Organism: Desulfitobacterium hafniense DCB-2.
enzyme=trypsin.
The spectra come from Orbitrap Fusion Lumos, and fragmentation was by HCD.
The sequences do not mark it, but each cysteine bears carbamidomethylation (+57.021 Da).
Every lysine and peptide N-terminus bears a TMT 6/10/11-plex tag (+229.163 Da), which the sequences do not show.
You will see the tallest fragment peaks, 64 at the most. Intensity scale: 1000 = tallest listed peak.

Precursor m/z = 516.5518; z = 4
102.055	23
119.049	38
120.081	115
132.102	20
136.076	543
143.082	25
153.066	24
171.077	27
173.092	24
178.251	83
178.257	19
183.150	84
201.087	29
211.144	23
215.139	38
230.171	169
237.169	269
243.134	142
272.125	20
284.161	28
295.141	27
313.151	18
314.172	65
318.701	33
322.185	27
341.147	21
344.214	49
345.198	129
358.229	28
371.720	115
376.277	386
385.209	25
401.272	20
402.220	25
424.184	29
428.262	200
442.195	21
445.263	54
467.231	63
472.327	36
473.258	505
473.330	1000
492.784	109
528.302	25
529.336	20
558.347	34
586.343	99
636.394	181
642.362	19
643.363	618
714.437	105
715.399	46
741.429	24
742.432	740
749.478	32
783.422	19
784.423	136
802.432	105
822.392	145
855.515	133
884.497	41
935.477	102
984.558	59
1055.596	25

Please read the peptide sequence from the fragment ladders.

The precursor at m/z 516.5518 with charge 4+ has a neutral mass of 2062.178 Da.

y series, read from the C-terminus, starting from water plus a proton (19.018):
y1 376.277: +357.259 = K(+229.16)
y2 473.330: +97.053 = P
y3 636.394: +163.064 = Y
y4 749.478: +113.084 = L/I
Going from the last y ion to the whole peptide (MH+): 1313.71 = a gap (residues unknown)

In the b series, reading runs from the N-terminus and begins at a proton (1.007):
b1 345.198: +344.191 = a mass that would fit D, after taking off the terminal +229.16
b2 402.220: +57.022 = G
b3 473.258: +71.038 = A
b4 586.343: +113.085 = L/I
b5 643.363: +57.020 = G
b6 742.432: +99.069 = V
b7 855.515: +113.083 = L/I
b8 984.558: +129.043 = E
b9 1055.596: +71.038 = A

Across the two ladders, b 1055.596 to the complement of y 749.478: 259.12 = a gap consistent with C(+57.02) + V, or M + Q

Reading, N- to C-terminus: <gap 344.191>GALGVLEA<gap 259.12>LYPK (unresolved stretches are given as masses). L stands for leucine or isoleucine, which have the same mass.

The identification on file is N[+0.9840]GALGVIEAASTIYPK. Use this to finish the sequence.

[+229.1629]-N[+0.9840] accounts for the 344.191 gap (calc. 344.190).
AST accounts for the 259.12 gap (calc. 259.117).
The peptide's calculated mass is 2062.172 Da.

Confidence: 0.98
Peaks accounted for:
imm. E 102.06
imm. Y 136.08
internal-AA 143.08
internal-EA-CO 173.09
internal-EA 201.09
internal-TI 215.14
cleaved tag 230.17
y(2)++ 237.17
internal-IE 243.13
internal-EAA 272.13
internal-IEA 314.17
y(3)++ 318.70
b(1) 345.20
y(1) 376.28
internal-IEAA 385.21
b(2) 402.22
a(3) 445.26
b(3) 473.26
y(2) 473.33
a(4) 558.35
b(4) 586.34
y(3) 636.39
b(5) 643.36
a(6) 714.44
b(6) 742.43
y(4) 749.48
b(7) 855.52
b(8) 984.56
b(9) 1055.60